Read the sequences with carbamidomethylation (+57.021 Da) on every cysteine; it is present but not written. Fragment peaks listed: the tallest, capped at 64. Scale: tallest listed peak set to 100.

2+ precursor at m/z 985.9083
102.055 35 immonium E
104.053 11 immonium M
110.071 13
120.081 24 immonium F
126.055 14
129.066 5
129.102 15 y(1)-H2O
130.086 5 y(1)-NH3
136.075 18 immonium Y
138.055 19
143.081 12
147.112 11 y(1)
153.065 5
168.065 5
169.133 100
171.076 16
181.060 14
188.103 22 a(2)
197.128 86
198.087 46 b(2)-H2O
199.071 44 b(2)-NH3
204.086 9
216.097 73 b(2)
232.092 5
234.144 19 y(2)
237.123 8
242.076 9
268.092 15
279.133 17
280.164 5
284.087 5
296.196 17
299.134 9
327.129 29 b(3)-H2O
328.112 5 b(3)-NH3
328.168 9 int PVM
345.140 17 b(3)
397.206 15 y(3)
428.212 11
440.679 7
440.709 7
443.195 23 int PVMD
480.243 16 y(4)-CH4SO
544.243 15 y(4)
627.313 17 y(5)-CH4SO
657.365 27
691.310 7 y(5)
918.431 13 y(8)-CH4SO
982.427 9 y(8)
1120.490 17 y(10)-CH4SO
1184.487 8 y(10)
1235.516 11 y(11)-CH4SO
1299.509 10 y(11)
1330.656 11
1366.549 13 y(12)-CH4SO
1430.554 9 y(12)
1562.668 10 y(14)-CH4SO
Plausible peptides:
#1 NTEPVMDSDGSFFM[Oxidation]YSK: 99%
Precursor mass error: -2.7 ppm
Intensity explained: 56%
Backbone bonds with an ion: 11 of 16
Precursor neutral mass: 1969.802 Da
Order not shown by the fragments: N1-T2, P4-V5, S8-D9, G10-F12

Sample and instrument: Sample: Rattus norvegicus. Sample conditions: method: nanoLC-MS/MS, data-dependent acquisition, label-free. Peptides were generated by digestion with trypsin.